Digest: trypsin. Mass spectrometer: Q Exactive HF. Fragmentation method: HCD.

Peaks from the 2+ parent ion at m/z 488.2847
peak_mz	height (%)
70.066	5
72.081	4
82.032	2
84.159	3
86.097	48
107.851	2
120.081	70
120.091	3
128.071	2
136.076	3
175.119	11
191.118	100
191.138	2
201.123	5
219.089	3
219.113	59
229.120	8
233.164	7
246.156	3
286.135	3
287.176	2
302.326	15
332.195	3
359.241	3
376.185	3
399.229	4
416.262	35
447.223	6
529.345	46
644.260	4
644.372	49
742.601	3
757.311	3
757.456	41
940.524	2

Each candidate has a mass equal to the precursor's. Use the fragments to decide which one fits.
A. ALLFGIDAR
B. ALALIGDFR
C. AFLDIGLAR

C, i.e. AFLDIGLAR.

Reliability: 99%
Marked peaks: y1 = 175.12, y2 = 246.16, y3 = 359.24, y4 = 416.26, y5 = 529.35, y6 = 644.37, y7 = 757.46, b2 = 219.11, b3 = 332.20, b4 = 447.22, a2 = 191.12, LD-CO internal = 201.12, LD internal = 229.12, FLD internal = 376.19, imm(L/I) = 86.10, imm(F) = 120.08